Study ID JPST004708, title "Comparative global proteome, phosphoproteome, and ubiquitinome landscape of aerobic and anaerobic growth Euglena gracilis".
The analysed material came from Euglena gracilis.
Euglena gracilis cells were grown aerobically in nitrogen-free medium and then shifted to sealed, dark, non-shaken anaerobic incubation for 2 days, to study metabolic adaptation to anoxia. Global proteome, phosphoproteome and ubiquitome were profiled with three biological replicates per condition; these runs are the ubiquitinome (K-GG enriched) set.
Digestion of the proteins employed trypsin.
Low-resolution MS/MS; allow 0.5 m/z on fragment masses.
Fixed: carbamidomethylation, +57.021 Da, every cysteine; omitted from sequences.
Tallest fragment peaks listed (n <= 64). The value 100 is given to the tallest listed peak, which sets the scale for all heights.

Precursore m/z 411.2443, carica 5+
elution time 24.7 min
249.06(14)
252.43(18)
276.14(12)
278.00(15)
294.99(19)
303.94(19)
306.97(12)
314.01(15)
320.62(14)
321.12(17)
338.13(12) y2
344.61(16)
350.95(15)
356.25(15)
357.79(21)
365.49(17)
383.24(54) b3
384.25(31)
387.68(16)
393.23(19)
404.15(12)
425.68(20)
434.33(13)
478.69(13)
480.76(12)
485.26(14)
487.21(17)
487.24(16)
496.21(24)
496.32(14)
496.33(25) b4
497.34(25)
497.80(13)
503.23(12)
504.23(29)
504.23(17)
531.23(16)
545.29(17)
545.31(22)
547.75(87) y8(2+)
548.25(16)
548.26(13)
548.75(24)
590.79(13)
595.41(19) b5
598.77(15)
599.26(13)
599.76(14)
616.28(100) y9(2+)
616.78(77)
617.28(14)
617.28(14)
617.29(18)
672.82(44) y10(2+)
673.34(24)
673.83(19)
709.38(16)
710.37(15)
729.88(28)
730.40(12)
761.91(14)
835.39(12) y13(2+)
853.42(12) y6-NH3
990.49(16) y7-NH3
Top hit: RIILVLIHSHNRYVYR
Conf.: 99%
Other contenders: none in contention
Elemental formula: C95H154N30O21
Error: -2.6 ppm
Share of listed intensity explained: 28%
Cleavages seen: 7 of 15
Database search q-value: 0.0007
Observed mass: 2051.185 Da